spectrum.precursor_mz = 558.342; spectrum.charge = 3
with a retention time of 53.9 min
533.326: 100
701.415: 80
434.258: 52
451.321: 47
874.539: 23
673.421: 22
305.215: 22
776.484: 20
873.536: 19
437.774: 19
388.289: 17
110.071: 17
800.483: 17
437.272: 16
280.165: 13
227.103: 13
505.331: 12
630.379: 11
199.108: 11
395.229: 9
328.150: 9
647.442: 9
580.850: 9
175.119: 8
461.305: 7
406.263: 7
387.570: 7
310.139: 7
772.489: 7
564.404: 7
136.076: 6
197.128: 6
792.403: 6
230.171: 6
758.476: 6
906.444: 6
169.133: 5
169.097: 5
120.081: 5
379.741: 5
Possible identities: {"(tmtpro)-EVPAVPET(-h2o)LK(tmtpro)": "fairly confident"}
Intensity explained: 75% | Bond coverage: 9 of 9 | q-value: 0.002 | Source protein: Large ribosomal subunit protein uL30 (RPL7, P18124) | Protein positions: 10-19 | Taxon: Homo sapiens | Measured neutral mass: 1672.004 Da | Residues whose order the peaks leave open: none
Fragment annotation: 533.326 (b2), 701.415 (b4), 434.258 (b1), 451.321 (y1), 673.421 (a4), 305.215 (whole tag), 776.484 (y4), 873.536 (y5), 800.483 (b5), 437.272 (y5 2+), 227.103 (int(PE)), 505.331 (a2), 630.379 (b3), 199.108 (int(PE-CO)), 647.442 (y3), 406.263 (a1), 310.139 (int(PET(-h2o))), 772.489 (a5), 564.404 (y2), 197.128 (int(VP)), 758.476 (y4-H2O), 169.133 (int(VP-CO)), 169.097 (int(PA)), 379.741 (y4-H2O 2+)

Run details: The sample comes from Homo sapiens. Conditions of this sample: material: cells. Peptides were generated by digestion with trypsin. Spectra were acquired by HCD fragmentation.